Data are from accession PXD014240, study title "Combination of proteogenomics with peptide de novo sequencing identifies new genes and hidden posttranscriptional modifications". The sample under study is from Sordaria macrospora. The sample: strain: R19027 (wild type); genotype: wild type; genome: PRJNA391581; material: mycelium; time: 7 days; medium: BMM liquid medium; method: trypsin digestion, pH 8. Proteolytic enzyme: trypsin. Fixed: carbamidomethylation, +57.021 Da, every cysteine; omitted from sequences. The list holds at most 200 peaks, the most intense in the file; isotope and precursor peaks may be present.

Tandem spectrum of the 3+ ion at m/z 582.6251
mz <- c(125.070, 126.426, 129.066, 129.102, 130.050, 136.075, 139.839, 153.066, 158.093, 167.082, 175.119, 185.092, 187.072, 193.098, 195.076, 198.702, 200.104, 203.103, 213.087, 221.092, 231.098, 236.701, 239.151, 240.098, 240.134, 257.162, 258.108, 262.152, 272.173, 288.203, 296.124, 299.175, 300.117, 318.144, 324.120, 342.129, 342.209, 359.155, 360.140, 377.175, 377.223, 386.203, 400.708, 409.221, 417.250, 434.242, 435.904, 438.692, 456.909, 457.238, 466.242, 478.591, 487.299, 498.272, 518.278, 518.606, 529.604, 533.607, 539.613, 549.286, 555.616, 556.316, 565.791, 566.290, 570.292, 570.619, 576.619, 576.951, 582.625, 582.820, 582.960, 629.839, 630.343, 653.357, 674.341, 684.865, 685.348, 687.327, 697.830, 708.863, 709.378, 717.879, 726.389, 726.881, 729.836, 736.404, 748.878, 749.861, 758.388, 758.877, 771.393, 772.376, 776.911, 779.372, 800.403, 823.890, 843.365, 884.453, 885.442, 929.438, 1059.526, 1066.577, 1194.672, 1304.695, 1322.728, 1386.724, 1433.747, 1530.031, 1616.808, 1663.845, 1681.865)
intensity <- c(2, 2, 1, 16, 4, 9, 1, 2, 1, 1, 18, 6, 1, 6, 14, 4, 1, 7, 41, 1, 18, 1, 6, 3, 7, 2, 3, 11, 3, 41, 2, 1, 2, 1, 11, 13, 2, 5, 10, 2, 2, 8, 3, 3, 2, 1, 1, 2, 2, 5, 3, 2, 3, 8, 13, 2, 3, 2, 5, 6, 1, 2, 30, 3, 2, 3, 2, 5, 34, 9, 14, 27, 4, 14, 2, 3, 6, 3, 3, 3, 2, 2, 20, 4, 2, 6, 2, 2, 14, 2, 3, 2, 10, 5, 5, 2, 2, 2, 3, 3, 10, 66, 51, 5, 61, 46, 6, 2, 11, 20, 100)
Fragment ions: 175.119 [y(1) +R]; 288.203 [y(2) +L]; 417.250 [y(3) +E]; 409.221 [y(6)²⁺ +PM[Oxidation]R]; 466.242 [y(7)²⁺ +N]; 1059.526 [y(8) +Q]; 565.791 [y(9)²⁺ +A]; 629.839 [y(10)²⁺ +K]; 1386.724 [y(11) +Q]; 758.388 [y(12)²⁺ +E]; 1616.808 [y(13) +T]; 539.613 [y(13)³⁺]; 130.050 [b(1) +[Acetyl]-S]; 231.098 [b(2) +T]; 360.140 [b(3) +E]; 687.327 [b(6) +QKA]; 929.438 [b(8) +QN]; 729.836 [b(12)²⁺]; 158.093 [y(1)-NH3]; 556.316 [y(4)-NH3]; 800.403 [y(6)-NH3]; 377.223 [y(6)-CH4SO²⁺]; 400.708 [y(6)-NH3²⁺]; 434.242 [y(7)-CH4SO²⁺]; 457.238 [y(7)-H2O²⁺]; 1066.577 [y(9)-CH4SO]; 1194.672 [y(10)-CH4SO]; 1322.728 [y(11)-CH4SO]; 684.865 [y(11)-H2O²⁺]; 685.348 [y(11)-NH3²⁺]; 726.389 [y(12)-CH4SO²⁺]; 213.087 [b(2)-H2O]; 342.129 [b(3)-H2O]; 203.103 [a(2)]; 576.619 [precursor-H2O³⁺]; 576.951 [precursor-NH3³⁺]; 582.625 [precursor³⁺]; 359.155 [int(TEQ)]; 386.203 [int(EQK)]; 566.290 [y(9)²⁺ iso1]; 582.960 [precursor³⁺ iso1]; 630.343 [y(10)²⁺ iso1]
Proposed peptides:
#1 [Acetyl]-STEQKAQNPM[Oxidation]RELR (very high)
Calculated mass: 1744.8526 Da
Error: +0.5 ppm
Precursor neutral mass: 1744.853 Da